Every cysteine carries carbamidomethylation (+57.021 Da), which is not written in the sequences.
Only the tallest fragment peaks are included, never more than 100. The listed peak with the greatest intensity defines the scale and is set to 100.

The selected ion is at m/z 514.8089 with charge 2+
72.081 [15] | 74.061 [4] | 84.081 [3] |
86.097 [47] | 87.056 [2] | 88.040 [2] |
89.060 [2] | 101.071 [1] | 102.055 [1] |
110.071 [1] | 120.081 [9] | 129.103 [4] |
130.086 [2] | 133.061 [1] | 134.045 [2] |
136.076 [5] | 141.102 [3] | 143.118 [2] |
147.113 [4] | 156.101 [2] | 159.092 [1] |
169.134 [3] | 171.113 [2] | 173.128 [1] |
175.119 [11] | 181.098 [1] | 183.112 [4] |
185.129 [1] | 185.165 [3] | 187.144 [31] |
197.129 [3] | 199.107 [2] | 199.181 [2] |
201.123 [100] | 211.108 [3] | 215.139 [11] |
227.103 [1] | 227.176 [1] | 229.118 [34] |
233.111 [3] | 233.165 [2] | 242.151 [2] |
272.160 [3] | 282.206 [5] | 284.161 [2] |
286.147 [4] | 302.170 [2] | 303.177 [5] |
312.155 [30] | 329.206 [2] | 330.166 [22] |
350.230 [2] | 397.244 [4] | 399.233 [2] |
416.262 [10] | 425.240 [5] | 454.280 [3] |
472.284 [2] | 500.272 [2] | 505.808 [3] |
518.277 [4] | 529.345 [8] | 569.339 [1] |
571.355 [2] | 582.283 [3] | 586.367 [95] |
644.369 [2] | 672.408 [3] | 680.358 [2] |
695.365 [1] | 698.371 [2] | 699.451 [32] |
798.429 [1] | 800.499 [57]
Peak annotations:
mz,ion
74.06,imm. T
86.10,imm. L/I
88.04,a1+
101.07,imm. Q
143.12,int(IG-CO)
171.11,int(IG)
175.12,y1+
187.14,int(IT-CO)
197.13,int(IT-H2O)
199.18,int(LI-CO)
201.12,a2+
211.11,b2-H2O+
215.14,int(IT)
227.18,int(LI)
229.12,b2+
242.15,int(IQ)
272.16,int(TIG)
302.17,a3+
303.18,y2+
312.16,b3-H2O+
330.17,b3+
350.23,y6++
399.23,y3-NH3+
416.26,y3+
425.24,b4-H2O+
500.27,b5+
505.81,precursor-H2O++
529.35,y4+
569.34,y5-NH3+
586.37,y5+
699.45,y6+
800.50,y7+
What it could be:
* DITIGLIQR [confident]
Mods: none | Monoisotopic mass: 1027.6026 Da | Precursor error: +0.6 ppm | Backbone bonds with an ion: 7 of 8 | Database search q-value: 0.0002 | Precursor neutral mass: 1027.603 Da | Order not shown by the fragments: D1-I2

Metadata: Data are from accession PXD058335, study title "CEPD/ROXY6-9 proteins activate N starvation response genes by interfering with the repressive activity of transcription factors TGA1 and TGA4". The sample was taken from Arabidopsis thaliana. Experimental condition: strain: Col-0; material: root; treatment: biotin 150 µM, 1 h; extract: streptavidin pull-down of biotinylated proteins. The enzyme used for digestion was trypsin. Spectrometer: Q Exactive HF. Multiply charged fragments may be listed at their singly charged m/z, since the data were charge-deconvoluted.